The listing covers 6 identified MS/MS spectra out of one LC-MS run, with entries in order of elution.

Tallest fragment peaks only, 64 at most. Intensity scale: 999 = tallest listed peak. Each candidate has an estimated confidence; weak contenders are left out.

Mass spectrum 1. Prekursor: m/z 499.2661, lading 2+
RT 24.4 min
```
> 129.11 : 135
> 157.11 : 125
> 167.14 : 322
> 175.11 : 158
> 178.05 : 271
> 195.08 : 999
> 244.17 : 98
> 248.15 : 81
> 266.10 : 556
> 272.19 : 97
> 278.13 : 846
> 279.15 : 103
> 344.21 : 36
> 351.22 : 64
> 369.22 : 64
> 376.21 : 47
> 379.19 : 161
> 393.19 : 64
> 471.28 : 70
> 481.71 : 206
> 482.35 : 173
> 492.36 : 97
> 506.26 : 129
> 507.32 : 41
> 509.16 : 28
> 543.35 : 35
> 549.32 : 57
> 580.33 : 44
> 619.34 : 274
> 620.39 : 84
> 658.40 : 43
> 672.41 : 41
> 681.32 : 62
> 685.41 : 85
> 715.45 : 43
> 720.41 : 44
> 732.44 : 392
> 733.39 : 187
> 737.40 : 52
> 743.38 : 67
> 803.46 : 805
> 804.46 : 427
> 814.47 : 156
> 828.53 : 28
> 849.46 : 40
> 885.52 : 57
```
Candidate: GHALLIDCR, 90%
Peak annotations: 157.11 -> y1-H2O+, 167.14 -> a2+, 175.11 -> y1+, 178.05 -> b2-NH3+, 195.08 -> b2+, 248.15 -> b3-H2O+, 266.10 -> b3+, 278.13 -> y2+, 351.22 -> a4+, 376.21 -> y3-NH3+, 379.19 -> b4+, 393.19 -> y3+, 492.36 -> b5+, 506.26 -> y4+, 507.32 -> y4+ isotope, 619.34 -> y5+, 620.39 -> y5+ isotope, 715.45 -> y6-NH3+, 720.41 -> b7+, 732.44 -> y6+, 733.39 -> y6+ isotope, 803.46 -> y7+, 804.46 -> y7+ isotope

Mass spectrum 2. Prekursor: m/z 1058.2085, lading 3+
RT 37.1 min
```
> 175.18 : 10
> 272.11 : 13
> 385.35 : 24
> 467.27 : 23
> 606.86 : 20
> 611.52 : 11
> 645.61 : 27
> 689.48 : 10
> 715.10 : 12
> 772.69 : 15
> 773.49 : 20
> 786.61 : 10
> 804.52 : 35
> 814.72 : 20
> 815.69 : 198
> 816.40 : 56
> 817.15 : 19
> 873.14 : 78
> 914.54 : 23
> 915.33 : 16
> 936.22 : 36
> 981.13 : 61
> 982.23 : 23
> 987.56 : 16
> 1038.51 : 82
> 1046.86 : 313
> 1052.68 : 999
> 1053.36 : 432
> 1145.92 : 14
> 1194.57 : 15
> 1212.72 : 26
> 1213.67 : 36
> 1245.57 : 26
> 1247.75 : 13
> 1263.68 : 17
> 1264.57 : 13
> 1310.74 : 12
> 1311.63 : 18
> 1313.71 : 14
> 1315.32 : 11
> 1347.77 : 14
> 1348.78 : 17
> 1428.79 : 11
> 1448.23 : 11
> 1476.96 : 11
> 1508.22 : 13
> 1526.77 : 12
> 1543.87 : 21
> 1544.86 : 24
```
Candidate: AAAPRPPVSAASGRPQDDTDSSRASLPELPR, 90%
Peak annotations: 385.35 -> y3+, 467.27 -> b5+, 645.61 -> b14++, 815.69 -> b17++, 873.14 -> b18++, 914.54 -> b19-H2O++, 981.13 -> b20++, 1038.51 -> y9+, 1052.68 -> p-H2O+++, 1212.72 -> y11+, 1543.87 -> y14+, 1544.86 -> y14+ isotope

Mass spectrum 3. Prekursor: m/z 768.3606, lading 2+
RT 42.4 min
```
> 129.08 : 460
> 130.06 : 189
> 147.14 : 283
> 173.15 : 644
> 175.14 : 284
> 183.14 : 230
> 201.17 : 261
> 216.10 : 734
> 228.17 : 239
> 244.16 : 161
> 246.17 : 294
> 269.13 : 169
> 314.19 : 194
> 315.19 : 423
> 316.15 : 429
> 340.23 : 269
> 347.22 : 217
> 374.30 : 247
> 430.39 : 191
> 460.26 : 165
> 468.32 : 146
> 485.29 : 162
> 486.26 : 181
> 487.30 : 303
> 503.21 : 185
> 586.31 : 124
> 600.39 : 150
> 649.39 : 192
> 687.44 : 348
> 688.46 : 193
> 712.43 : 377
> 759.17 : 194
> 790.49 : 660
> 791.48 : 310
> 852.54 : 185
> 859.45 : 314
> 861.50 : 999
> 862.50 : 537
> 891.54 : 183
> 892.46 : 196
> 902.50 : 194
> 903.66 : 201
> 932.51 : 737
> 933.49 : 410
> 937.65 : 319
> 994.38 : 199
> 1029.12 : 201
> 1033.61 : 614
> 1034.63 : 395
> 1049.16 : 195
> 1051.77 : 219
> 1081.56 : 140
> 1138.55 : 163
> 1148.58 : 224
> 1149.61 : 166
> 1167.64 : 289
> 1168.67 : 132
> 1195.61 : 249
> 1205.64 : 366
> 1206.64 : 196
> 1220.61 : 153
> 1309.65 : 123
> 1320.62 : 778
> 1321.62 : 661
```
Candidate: SQDGDTAACSLIQAR, 90%
Peak annotations: 175.14 -> y1+, 216.10 -> b2+, 228.17 -> y2-H2O+, 246.17 -> y2+, 314.19 -> b3-NH3+, 374.30 -> y3+, 485.29 -> b5-H2O+, 486.26 -> b5-NH3+, 487.30 -> y4+, 503.21 -> b5+, 586.31 -> b6-H2O+, 600.39 -> y5+, 687.44 -> y6+, 688.46 -> y6+ isotope, 790.49 -> y7+, 791.48 -> y7+ isotope, 861.50 -> y8+, 862.50 -> y8+ isotope, 932.51 -> y9+, 933.49 -> y9+ isotope, 1033.61 -> y10+, 1034.63 -> y10+ isotope, 1148.58 -> y11+, 1149.61 -> y11+ isotope, 1205.64 -> y12+, 1206.64 -> y12+ isotope, 1320.62 -> y13+, 1321.62 -> y13+ isotope

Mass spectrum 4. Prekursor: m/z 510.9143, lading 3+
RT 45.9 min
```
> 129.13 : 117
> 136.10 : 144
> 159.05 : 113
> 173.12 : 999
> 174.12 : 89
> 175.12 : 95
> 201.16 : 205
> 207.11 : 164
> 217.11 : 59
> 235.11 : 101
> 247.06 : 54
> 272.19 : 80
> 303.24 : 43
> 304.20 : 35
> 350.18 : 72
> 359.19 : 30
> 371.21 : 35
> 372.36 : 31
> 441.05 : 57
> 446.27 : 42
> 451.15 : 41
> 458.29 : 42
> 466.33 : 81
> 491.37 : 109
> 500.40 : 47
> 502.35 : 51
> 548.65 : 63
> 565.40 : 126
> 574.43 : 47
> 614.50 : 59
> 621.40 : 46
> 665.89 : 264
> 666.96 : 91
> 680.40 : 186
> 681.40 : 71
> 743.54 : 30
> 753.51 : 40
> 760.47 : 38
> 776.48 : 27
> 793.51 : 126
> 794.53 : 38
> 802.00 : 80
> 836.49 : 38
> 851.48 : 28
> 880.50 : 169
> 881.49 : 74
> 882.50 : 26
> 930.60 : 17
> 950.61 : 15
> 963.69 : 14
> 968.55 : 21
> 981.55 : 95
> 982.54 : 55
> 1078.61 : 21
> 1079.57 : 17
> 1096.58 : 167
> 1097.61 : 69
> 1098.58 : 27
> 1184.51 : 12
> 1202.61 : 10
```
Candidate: SLCMDTSLDVYRK, 90%
Peak annotations: 129.13 -> y1-H2O+, 136.10 -> Y immonium, 173.12 -> a2+, 201.16 -> b2+, 303.24 -> y2+, 304.20 -> b3+, 441.05 -> y7++, 466.33 -> y3+, 491.37 -> y8++, 565.40 -> y4+, 614.50 -> y10++, 665.89 -> y11++, 680.40 -> y5+, 681.40 -> y5+ isotope, 776.48 -> y6-NH3+, 793.51 -> y6+, 794.53 -> y6+ isotope, 851.48 -> b8+, 880.50 -> y7+, 881.49 -> y7+ isotope, 981.55 -> y8+, 982.54 -> y8+ isotope, 1078.61 -> y9-H2O+, 1079.57 -> y9-H2O+ isotope, 1096.58 -> y9+, 1097.61 -> y9+ isotope

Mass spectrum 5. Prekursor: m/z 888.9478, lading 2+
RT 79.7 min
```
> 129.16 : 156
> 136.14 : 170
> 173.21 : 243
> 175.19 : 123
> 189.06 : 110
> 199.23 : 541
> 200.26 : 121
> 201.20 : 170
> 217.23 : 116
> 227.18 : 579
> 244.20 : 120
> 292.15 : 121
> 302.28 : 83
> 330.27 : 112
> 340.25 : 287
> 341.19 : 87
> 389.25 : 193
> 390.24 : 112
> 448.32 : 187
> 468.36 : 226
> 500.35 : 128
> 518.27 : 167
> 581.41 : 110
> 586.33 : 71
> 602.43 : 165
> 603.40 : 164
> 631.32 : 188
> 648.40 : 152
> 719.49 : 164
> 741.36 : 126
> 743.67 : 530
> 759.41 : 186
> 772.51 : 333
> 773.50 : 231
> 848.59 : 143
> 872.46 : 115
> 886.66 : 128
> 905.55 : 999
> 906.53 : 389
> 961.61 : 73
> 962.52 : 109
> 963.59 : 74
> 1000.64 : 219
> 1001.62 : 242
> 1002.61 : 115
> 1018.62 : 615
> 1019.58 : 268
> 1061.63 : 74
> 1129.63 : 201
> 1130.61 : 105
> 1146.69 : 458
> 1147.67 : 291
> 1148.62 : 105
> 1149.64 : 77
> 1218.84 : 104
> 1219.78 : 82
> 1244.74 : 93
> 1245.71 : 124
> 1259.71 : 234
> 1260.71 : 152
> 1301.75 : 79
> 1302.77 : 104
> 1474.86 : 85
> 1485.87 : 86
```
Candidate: MGCPELQIGEASITSLK, 90%
Peak annotations: 129.16 -> y1-H2O+, 189.06 -> b2+, 292.15 -> b3+, 330.27 -> y3-NH3+, 389.25 -> b4+, 448.32 -> y4+, 518.27 -> b5+, 631.32 -> b6+, 648.40 -> y6+, 719.49 -> y7+, 741.36 -> b7-H2O+, 743.67 -> y14++, 759.41 -> b7+, 848.59 -> y8+, 872.46 -> b8+, 905.55 -> y9+, 906.53 -> y9+ isotope, 1000.64 -> y10-H2O+, 1001.62 -> y10-NH3+, 1002.61 -> y10-NH3+ isotope, 1018.62 -> y10+, 1019.58 -> y10+ isotope, 1129.63 -> b11+ or y11-NH3+, 1146.69 -> y11+, 1147.67 -> y11+ isotope, 1259.71 -> y12+, 1260.71 -> y12+ isotope, 1301.75 -> a13+, 1485.87 -> y14+

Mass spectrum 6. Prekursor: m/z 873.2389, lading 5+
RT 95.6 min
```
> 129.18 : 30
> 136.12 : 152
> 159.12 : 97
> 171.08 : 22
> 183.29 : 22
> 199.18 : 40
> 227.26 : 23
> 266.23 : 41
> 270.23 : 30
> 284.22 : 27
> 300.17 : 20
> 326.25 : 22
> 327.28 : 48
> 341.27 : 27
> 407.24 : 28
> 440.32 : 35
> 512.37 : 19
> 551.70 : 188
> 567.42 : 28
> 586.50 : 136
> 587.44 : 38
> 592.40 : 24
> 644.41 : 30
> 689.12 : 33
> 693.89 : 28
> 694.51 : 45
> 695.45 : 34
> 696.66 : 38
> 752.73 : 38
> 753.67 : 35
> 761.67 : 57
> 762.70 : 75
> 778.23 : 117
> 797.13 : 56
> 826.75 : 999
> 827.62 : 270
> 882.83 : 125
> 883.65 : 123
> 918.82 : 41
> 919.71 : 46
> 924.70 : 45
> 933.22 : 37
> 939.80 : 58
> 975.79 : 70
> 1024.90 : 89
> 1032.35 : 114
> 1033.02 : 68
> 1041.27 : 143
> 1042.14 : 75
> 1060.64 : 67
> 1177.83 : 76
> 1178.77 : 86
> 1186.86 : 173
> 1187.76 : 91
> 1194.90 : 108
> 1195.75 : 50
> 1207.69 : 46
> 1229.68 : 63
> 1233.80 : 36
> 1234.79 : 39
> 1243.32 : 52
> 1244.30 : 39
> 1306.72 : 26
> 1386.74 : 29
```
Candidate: QHEDFVWLHDTLIETTDYAGLIIPPAPTKPDFDGPREK, 90%
Peak annotations: 129.18 -> y1-H2O+, 136.12 -> Y immonium, 159.12 -> W immonium, 266.23 -> b2+, 586.50 -> y5+, 587.44 -> y5+ isotope, 693.89 -> y12++, 778.23 -> y14++, 826.75 -> y15++, 882.83 -> b14++ or y16++, 1024.90 -> y19++, 1041.27 -> b17++, 1186.86 -> b20++, 1243.32 -> b21++, 1386.74 -> y12+

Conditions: This one is from Homo sapiens. Recorded for this sample: strain: HEK; material: cell lysate; extract: GFP-Trap immunoprecipitation, on-bead trypsin/LysC digest; time: 2 days after transfection. The protease here was trypsin. Spectra from Orbitrap Fusion, fragmentation method HCD. Expect fragment mass errors of up to 0.5 m/z.